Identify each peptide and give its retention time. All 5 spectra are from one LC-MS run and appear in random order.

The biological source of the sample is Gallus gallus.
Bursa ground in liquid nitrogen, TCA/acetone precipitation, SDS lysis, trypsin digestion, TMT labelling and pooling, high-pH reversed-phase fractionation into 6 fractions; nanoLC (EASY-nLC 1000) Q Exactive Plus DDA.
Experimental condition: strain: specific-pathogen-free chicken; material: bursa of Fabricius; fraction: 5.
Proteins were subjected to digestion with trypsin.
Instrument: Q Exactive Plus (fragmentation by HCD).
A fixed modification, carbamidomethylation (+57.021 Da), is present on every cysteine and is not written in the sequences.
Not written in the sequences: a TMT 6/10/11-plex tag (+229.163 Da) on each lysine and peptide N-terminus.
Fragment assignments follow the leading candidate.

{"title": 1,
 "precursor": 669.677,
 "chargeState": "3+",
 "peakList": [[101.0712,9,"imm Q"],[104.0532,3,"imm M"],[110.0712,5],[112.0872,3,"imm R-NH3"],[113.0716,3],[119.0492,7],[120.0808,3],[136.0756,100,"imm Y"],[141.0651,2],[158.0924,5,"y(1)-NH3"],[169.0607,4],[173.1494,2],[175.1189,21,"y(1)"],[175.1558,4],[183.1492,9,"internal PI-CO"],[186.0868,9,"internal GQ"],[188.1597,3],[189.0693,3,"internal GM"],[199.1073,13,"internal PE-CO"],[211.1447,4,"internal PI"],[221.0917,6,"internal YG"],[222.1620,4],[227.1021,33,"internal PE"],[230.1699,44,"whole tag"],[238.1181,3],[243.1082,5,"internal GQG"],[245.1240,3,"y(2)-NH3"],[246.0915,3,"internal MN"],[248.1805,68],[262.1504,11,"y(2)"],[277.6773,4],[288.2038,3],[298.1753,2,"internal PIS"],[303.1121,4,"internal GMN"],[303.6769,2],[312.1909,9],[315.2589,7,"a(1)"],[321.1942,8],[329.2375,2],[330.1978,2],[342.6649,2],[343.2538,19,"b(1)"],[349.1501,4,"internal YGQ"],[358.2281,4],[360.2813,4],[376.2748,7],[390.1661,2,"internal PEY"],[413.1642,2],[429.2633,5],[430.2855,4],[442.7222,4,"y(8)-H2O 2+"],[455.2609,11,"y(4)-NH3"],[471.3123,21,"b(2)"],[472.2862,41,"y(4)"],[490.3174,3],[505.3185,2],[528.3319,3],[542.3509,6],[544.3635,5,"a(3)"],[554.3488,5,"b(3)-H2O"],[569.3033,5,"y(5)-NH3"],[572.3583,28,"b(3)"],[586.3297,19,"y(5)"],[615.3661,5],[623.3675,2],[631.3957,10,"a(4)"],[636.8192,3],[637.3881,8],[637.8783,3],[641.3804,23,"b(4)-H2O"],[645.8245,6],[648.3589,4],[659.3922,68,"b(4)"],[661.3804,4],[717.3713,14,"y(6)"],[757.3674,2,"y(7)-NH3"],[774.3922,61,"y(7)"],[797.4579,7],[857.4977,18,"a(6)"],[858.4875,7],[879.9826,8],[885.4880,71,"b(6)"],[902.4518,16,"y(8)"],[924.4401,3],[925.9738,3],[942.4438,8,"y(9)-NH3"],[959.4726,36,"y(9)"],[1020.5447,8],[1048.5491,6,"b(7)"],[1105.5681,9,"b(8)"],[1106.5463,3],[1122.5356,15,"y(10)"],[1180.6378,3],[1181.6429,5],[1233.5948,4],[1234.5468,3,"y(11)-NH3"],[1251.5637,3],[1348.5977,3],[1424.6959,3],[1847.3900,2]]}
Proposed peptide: LQTSPEYGQGMNPISR
Confidence: 0.99
RT: 21.2 min

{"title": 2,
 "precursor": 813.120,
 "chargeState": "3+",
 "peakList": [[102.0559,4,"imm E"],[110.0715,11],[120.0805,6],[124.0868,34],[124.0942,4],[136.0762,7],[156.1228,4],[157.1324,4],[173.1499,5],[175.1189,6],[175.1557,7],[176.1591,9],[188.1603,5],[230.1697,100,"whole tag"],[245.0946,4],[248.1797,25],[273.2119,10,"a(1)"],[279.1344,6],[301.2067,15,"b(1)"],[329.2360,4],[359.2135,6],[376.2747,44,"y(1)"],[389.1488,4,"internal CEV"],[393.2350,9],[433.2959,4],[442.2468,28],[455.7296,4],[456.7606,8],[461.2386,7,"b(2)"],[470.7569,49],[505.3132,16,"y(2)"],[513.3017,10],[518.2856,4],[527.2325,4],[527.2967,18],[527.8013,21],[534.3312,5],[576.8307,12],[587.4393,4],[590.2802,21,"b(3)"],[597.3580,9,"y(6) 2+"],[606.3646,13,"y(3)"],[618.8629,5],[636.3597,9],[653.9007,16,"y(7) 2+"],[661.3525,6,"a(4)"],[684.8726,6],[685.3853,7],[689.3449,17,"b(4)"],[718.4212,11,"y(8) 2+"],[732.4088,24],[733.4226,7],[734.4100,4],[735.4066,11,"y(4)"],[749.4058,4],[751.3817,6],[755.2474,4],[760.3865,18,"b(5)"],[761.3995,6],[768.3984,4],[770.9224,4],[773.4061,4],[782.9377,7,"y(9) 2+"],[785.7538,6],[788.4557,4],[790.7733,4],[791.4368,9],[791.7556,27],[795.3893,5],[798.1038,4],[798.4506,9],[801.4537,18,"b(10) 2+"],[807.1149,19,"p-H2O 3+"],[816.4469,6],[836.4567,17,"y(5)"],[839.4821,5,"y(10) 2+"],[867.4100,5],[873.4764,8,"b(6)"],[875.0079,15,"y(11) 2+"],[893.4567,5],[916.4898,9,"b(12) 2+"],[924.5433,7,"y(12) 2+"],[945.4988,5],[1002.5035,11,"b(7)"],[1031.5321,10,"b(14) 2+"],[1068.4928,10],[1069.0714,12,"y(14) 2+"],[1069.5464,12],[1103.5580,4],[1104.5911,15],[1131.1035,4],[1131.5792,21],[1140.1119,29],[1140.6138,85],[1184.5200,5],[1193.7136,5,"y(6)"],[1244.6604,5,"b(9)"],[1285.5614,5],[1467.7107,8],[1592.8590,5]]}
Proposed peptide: ACEVALEEIKTETEK
Confidence: 0.99
RT: 26.6 min

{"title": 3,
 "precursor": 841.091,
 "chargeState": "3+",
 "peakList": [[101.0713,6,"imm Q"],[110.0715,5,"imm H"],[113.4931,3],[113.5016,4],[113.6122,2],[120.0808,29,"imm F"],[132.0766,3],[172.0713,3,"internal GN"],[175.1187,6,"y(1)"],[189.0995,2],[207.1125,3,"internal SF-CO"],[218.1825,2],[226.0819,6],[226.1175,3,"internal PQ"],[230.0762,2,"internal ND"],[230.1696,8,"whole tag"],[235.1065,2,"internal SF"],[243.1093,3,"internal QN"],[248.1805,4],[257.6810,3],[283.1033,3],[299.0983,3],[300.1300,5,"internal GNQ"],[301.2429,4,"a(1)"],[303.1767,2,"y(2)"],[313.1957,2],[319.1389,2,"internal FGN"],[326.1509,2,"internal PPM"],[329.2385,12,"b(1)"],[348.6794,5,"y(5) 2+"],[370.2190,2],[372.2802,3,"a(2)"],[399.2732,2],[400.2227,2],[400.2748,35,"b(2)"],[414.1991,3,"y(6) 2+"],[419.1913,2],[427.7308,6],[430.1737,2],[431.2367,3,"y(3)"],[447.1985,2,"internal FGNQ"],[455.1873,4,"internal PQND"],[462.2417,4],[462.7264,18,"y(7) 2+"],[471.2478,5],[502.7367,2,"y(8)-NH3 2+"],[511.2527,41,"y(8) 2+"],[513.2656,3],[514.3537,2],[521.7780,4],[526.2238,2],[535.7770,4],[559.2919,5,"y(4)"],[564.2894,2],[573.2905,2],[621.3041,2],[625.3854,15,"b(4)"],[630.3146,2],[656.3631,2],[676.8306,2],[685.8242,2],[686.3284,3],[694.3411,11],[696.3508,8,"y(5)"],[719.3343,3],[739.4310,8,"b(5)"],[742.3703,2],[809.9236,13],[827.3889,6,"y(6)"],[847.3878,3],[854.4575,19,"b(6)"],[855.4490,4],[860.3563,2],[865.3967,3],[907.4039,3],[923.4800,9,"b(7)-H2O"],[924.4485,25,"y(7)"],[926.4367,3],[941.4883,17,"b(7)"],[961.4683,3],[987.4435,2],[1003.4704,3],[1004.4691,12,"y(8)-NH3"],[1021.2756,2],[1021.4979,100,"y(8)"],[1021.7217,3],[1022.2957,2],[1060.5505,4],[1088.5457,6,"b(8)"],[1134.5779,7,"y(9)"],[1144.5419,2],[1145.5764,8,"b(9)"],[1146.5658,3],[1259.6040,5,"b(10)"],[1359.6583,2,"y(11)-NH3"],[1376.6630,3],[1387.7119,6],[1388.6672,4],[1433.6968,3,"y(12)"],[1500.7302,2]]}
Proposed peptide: VAPQNDSFGNQLPPMHQQQR
Confidence: 0.99
RT: 18.8 min

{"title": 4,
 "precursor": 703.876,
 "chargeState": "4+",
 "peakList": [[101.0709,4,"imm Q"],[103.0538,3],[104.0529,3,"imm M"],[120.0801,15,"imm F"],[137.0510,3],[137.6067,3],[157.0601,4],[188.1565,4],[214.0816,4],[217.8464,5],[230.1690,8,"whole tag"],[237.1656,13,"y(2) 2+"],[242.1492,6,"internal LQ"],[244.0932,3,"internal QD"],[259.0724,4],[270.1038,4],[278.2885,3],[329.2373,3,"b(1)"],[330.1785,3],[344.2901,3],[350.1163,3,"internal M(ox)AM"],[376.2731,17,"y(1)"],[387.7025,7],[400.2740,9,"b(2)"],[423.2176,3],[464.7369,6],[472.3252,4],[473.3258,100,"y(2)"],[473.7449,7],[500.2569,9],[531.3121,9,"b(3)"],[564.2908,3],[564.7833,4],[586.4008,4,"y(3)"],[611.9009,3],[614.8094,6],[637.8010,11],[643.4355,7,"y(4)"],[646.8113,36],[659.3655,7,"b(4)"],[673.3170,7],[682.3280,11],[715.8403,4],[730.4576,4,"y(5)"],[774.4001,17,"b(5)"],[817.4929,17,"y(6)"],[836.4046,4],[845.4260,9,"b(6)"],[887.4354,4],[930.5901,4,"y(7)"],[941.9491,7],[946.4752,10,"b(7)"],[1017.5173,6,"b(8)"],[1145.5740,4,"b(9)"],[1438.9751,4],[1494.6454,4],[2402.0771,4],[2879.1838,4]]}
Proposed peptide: VAMQDATAQM(ox)AMLQFISSGLPK
Confidence: 0.98
RT: 36.9 min

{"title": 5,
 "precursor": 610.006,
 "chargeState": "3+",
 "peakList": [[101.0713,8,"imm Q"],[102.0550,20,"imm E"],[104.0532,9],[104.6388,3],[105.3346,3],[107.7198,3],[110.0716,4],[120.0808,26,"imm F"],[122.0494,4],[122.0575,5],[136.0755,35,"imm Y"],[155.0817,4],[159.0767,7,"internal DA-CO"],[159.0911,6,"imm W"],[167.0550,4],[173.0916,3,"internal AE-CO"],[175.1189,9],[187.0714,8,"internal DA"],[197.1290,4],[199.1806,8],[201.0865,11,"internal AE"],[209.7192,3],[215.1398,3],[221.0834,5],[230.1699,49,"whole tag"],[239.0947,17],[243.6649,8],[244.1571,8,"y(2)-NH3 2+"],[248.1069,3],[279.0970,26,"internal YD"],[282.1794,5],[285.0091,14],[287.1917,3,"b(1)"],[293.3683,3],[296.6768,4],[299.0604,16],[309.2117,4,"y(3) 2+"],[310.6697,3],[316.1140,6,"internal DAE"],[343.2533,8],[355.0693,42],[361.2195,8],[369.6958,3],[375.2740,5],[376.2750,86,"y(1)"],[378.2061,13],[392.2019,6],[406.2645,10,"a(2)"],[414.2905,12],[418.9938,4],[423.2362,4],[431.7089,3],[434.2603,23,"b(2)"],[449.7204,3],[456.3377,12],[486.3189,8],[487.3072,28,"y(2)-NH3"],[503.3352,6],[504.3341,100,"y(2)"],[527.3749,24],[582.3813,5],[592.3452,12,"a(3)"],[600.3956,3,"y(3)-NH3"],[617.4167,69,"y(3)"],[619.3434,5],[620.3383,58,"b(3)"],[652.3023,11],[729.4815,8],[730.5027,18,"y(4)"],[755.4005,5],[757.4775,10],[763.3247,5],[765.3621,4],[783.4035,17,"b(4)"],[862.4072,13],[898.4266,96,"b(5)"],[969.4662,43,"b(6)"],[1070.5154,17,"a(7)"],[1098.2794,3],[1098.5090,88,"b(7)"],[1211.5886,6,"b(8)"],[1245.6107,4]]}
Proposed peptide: GFWYDAEILQK
Confidence: 0.99
RT: 31.7 min